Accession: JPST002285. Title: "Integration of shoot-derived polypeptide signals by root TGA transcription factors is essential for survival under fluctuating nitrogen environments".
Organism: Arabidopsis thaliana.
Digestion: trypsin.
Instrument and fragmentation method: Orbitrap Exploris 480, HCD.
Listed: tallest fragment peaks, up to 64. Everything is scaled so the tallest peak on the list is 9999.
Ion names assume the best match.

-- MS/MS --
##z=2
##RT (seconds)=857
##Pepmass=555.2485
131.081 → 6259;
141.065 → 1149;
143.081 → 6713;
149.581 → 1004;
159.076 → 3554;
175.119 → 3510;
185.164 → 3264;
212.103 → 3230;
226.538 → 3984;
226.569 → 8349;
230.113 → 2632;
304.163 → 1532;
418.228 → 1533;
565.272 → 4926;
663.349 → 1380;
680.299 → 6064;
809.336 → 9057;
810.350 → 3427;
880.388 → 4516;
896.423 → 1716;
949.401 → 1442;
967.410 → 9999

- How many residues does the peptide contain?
  It contains 10 residues.

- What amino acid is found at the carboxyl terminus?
  R = arginine.

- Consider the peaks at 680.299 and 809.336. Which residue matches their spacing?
  The gap equals 129.037 and corresponds to glutamate (E), which has a residue mass of 129.043.

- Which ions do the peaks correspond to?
  967.410 y8, 809.336 y6, 143.081 b2, 131.081 internal AS-CO, 680.299 y5, 565.272 y4, 159.076 internal AS, 175.119 y1, 212.103 b3-H2O, 230.113 b3, 304.163 y2, 949.401 y8-H2O, 141.065 internal AS-H2O

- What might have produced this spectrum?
  AASAEDNFER
Probability correct: 0.99

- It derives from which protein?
  Coatomer subunit epsilon-1 (At1g30630, Q9SA78), residues 277 to 286.

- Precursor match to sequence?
  The error is +3.5 ppm, given a calculated m/z of 555.2465.

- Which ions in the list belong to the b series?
  b2 and b3.